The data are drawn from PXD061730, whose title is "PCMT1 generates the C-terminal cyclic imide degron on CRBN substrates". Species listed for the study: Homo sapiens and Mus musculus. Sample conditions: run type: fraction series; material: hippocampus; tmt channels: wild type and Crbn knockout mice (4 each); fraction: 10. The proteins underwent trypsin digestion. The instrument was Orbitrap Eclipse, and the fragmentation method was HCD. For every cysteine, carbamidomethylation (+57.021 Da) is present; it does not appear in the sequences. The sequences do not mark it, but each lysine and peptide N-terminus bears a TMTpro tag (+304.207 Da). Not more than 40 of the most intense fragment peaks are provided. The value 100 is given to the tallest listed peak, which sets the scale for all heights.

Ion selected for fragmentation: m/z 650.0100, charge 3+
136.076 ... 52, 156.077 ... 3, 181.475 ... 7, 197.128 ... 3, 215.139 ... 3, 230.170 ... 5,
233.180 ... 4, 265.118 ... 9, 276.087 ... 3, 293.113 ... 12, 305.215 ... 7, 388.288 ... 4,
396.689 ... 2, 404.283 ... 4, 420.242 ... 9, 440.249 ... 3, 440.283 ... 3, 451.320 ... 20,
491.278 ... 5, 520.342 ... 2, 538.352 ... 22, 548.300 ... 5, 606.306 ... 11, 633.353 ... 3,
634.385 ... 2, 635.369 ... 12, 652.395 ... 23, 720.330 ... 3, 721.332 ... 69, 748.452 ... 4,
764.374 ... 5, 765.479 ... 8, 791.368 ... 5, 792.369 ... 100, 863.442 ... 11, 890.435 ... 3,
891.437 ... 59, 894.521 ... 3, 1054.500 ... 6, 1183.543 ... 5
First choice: DADDAVYELNSK - 0.99
Theoretical neutral mass: 1947.0082 Da | Explained intensity: 88% | Backbone bonds with an ion: 11 of 11 | From protein: Serine/arginine-rich splicing factor 6 (Srsf6, Q3TWW8) | Taxon: Mus musculus | Observed mass: 1947.008 Da | Residues whose order the peaks leave open: none
What each peak is:
- 136.08: imm Y
- 265.12: int YE-28
- 293.11: int YE
- 305.22: whole tag
- 420.24: b1
- 451.32: y1
- 491.28: b2
- 520.34: y2-18
- 538.35: y2
- 606.31: b3
- 634.39: y3-18
- 635.37: y3-17
- 652.40: y3
- 721.33: b4
- 748.45: y4-17
- 764.37: a5
- 765.48: y4
- 792.37: b5
- 863.44: a6
- 891.44: b6
- 894.52: y5
- 1054.50: b7
- 1183.54: b8